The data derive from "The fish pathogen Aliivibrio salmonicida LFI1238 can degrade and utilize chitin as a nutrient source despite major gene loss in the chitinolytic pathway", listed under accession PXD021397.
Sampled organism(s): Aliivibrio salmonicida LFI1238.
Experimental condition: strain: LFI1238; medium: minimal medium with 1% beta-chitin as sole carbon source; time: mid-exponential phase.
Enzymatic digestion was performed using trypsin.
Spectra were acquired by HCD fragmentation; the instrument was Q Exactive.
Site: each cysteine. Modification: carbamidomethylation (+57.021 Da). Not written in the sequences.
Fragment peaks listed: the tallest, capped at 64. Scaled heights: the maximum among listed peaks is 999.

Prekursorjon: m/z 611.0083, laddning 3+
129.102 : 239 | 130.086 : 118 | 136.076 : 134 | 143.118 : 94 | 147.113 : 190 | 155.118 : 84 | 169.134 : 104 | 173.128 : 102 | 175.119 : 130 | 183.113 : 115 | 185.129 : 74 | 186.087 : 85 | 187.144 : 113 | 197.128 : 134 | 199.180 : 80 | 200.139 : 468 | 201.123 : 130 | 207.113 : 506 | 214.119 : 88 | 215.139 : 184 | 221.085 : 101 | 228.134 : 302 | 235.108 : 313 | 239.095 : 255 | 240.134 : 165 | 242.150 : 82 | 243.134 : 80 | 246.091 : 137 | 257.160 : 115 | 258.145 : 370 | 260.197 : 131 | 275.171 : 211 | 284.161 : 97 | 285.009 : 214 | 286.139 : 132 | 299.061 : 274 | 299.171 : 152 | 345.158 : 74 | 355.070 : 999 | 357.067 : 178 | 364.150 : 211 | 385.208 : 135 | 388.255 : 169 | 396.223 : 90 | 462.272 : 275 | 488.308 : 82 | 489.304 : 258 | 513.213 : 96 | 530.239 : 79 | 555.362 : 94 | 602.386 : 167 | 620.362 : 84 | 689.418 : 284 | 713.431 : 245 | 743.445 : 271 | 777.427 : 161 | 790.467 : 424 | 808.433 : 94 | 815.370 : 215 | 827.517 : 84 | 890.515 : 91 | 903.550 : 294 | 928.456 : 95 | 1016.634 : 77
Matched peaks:
ion	m/z
y1-H2O	129.102
y1-NH3	130.086
y1	147.113
int. GIG	228.134
int. GGM	246.091
y2-H2O	257.160
a3	258.145
y2	275.171
b3	286.139
int. NAL	299.171
int. MVN	345.158
y3	388.255
y4	489.304
b6-H2O	513.213
y5	602.386
y6	689.418
y7	790.467
b9	815.370
y8	903.550
b10	928.456
y9	1016.634
Interpretation: DGIGGMVNALLTSITIQK
ID confidence: good
Elemental formula: C79H139N21O26S
Precursor error: +6.0 ppm
Bond coverage: 10 of 17
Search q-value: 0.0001
Protein: Deoxyguanosinetriphosphate triphosphohydrolase-like protein (VSAL_I1091, B6EJ48)
Protein positions: 315-332
Organism: Aliivibrio salmonicida
Measured neutral mass: 1830.003 Da
Order taken from the database: D1-I3, G4-A9